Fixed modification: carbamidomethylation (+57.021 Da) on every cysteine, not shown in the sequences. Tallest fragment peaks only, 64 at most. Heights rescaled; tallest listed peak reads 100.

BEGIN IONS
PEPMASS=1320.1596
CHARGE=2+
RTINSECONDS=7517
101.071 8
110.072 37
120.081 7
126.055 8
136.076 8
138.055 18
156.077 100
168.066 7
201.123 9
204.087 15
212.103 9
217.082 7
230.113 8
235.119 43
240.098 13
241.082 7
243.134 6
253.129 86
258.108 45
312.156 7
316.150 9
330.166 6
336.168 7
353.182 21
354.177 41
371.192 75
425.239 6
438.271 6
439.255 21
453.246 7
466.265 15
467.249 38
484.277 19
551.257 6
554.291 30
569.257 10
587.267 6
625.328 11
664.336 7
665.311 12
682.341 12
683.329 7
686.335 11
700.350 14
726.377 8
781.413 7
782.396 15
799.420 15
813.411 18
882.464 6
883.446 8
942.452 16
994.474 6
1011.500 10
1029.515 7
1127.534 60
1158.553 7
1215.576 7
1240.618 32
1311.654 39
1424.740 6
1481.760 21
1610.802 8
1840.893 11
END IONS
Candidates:
1. QELISEVTEEGLALGQESTATVTPH	99%
Neutral mass: 2638.305 Da
Labelled peaks: 101.07 a1, 110.07 imm(H), 156.08 y1, 201.12 internal IS, 217.08 internal SE, 230.11 a2, 235.12 y2-H2O, 240.10 b2-H2O, 241.08 b2-NH3, 243.13 internal EL, 253.13 y2, 258.11 b2, 312.16 internal ISE-H2O, 316.15 internal SEV, 330.17 internal ISE, 336.17 y3-H2O, 353.18 b3-H2O, 354.18 y3, 371.19 b3, 453.25 y4, 466.27 b4-H2O, 467.25 b4-NH3, 484.28 b4, 554.29 y5, 625.33 y6, 682.34 b6-H2O, 683.33 b6-NH3, 700.35 b6, 726.38 y7, 781.41 b7-H2O, 782.40 b7-NH3, 799.42 b7, 813.41 y8, 882.46 b8-H2O, 883.45 b8-NH3, 942.45 y9, 1011.50 b9-H2O, 1029.52 b9, 1127.53 y11, 1158.55 b10, 1215.58 b11, 1240.62 y12, 1311.65 y13, 1424.74 y14, 1481.76 y15, 1610.80 y16, 1840.89 y18

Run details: Origin (species): Homo sapiens. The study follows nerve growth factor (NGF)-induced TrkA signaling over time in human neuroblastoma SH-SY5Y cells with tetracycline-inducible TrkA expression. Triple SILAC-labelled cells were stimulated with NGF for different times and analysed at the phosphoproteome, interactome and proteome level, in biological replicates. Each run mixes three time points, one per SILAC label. The sample: strain: SH-SY5Y; material: cells; genotype: tetracycline-inducible TrkA expression, induced; treatment: NGF, unstimulated control (SILAC mix); method: Q Exactive, triple SILAC labelling; extract: whole proteome, fractionated; silac time points: 0, 24, 48 h; fraction: F1. Peptide fragmentation: HCD.